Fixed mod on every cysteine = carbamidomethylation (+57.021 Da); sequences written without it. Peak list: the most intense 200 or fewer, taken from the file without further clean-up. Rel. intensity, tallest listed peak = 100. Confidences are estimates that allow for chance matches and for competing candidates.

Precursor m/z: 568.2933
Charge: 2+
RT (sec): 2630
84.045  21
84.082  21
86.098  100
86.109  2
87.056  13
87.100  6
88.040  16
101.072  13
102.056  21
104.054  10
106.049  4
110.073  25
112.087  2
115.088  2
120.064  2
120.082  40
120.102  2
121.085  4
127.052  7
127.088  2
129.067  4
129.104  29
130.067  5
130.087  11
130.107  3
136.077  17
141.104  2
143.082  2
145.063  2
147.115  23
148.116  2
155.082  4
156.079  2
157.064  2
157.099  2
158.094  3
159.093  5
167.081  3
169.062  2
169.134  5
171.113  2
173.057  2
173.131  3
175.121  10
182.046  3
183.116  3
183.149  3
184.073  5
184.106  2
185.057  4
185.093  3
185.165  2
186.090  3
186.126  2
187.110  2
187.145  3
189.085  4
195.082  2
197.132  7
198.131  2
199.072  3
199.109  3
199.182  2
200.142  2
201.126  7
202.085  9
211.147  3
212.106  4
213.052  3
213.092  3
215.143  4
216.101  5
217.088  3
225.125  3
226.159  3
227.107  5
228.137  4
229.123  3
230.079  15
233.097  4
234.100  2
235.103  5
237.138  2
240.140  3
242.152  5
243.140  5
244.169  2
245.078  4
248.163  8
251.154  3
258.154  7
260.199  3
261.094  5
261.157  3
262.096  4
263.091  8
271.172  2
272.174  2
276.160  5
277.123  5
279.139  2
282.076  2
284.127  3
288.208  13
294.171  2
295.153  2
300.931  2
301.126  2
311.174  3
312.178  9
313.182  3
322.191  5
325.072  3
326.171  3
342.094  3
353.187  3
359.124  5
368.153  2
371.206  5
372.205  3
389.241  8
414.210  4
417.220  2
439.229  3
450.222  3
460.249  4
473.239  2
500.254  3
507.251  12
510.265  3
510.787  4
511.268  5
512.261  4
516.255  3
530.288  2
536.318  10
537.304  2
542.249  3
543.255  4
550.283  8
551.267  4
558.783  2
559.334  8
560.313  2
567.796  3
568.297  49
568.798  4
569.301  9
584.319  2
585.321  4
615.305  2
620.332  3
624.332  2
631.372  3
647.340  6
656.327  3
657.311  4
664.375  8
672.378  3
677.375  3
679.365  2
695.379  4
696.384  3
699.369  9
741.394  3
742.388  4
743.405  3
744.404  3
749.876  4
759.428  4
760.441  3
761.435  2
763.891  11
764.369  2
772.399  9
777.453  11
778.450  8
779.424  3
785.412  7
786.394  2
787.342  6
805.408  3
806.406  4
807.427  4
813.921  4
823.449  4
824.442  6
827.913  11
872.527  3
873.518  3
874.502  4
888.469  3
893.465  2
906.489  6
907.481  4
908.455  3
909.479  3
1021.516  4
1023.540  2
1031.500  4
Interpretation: NDELQFLEK 99%
Modifications: none; Molecular formula: C50H78N12O18; Bonds covered: 8 of 8; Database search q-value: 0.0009; Protein's organism: Homo sapiens; Residues the ladder does not order: none
What each peak is:
ion	m/z
y1	147.115
y2	276.160
y3	389.241
y4	536.318
y5	664.375
y6	777.453
y7	906.489
y8	1021.516
y8++	511.268
b2	230.079
b3	359.124
y1-H2O	129.104
y1-NH3	130.087
y5-NH3	647.340
y6-H2O	759.428
y6-NH3	760.441
b2-NH3	213.052
b3-NH3	342.094
a1	87.056
a2	202.085
E-H2O immonium	84.045
K-NH3 immonium	84.082
L/I immonium	86.098
D immonium	88.040
Q immonium	101.072
E immonium	102.056
F immonium	120.082
L/I immonium isotope	87.100
F immonium isotope	121.085
y1-H2O isotope	130.107
y6 isotope	778.450

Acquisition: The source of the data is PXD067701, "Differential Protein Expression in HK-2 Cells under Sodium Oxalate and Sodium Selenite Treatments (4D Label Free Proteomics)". Species: Homo sapiens. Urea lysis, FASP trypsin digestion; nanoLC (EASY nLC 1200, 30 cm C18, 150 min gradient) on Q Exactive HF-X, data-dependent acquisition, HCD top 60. Experimental condition: strain: HK-2; material: cells; treatment: sodium oxalate. The protease here was trypsin. Ions fragmented via HCD.